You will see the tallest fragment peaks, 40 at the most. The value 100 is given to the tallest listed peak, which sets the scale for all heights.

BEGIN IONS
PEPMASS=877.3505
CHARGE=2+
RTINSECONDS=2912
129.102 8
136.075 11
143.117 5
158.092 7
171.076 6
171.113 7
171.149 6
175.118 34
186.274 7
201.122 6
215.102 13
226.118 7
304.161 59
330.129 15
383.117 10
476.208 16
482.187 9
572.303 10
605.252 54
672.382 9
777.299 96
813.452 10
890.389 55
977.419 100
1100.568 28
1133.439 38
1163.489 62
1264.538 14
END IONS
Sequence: VDDC[Carbamidomethyl]TWSLGDEGDER
Assignment confidence: secure, 99%
Runners-up: n/a
PTMs: carbamidomethylation on C4
Molecular formula: C70H104N20O31S
Precursor error: -1.9 ppm
Matched intensity: 49%
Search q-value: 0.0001
Species: Phaeocystis antarctica
Assigned peaks: internal LG-CO 143.117, y1-NH3 158.092, internal LG 171.113, y1 175.118, internal SL 201.122, b2 215.102, y2 304.161, b3 330.129, y4 476.208, y5 605.252, y8 890.389, y10 1163.489, y11 1264.538

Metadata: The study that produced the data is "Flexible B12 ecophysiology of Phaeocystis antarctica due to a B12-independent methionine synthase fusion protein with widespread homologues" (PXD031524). The sample material stems from Phaeocystis antarctica. The proteins underwent trypsin digestion. MS used: Q Exactive.